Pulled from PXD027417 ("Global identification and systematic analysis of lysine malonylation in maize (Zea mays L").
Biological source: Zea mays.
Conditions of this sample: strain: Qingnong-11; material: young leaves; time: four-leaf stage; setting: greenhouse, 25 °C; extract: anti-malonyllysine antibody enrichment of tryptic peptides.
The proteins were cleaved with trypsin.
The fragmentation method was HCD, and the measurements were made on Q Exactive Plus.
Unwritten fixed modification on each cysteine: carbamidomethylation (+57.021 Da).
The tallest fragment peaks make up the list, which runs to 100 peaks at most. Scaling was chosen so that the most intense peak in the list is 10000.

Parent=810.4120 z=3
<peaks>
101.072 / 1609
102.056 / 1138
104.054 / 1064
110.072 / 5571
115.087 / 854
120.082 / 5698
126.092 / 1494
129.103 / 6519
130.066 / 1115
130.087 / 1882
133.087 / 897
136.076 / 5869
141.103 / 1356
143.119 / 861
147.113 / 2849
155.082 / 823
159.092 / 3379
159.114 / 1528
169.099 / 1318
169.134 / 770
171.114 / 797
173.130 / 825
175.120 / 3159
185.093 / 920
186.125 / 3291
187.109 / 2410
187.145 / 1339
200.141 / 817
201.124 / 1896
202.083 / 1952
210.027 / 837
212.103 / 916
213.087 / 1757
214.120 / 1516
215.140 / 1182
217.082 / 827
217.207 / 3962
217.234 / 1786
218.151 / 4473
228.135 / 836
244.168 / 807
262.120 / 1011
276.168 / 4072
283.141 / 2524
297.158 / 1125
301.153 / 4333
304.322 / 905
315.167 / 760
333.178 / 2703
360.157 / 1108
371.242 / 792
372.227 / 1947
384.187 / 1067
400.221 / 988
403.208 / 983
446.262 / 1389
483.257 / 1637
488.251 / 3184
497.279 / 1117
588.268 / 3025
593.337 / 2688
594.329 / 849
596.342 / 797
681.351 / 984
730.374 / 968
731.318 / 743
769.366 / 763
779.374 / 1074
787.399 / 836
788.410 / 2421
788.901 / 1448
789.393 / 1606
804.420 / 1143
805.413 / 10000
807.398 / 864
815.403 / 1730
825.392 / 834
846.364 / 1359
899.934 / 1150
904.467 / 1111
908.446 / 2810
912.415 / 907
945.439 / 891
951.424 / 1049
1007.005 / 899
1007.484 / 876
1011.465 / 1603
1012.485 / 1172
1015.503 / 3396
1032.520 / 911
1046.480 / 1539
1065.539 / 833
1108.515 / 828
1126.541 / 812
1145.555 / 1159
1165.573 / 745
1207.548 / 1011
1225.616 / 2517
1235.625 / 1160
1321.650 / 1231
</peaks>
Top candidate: VSNVTIWGNHSTTQVPDFLN[Deamidated]AK
Chance of being right: 99%
Precursor error: +4.9 ppm | Matched intensity: 58% | Bonds covered: 15 of 21 | Precursor neutral mass: 2428.214 Da | Order not shown by the fragments: T5-I6, G8-H10, S11-T13, P16-D17
Peaks accounted for: [(147.113, "y1"), (218.151, "y2"), (333.178, "y3"), (446.262, "y4"), (593.337, "y5"), (805.413, "y7"), (403.208, "y7++"), (904.467, "y8"), (1032.520, "y9"), (1321.650, "y12"), (815.403, "y15++"), (908.446, "y16++"), (1015.503, "y18++"), (1165.573, "y21++"), (187.109, "b2"), (301.153, "b3"), (400.221, "b4"), (129.103, "y1-H2O"), (130.087, "y1-NH3"), (200.141, "y2-H2O"), (201.124, "y2-NH3"), (315.167, "y3-H2O"), (787.399, "y7-H2O"), (899.934, "y16-NH3++"), (1007.005, "y18-NH3++"), (169.099, "b2-H2O"), (283.141, "b3-H2O"), (483.257, "b5-H2O"), (596.342, "b6-H2O"), (159.114, "a2"), (372.227, "a4"), (804.420, "prec-H2O+++"), (185.093, "internal PD-CO"), (186.125, "internal NV-CO"), (187.145, "internal TI-CO"), (202.083, "internal SN"), (213.087, "internal PD"), (214.120, "internal NV"), (215.140, "internal TI"), (228.135, "internal QV"), (360.157, "internal PDF"), (588.268, "internal PDFLN[Deamidated]"), (101.072, "Q immonium"), (110.072, "H immonium"), (120.082, "F immonium"), (159.092, "W immonium")]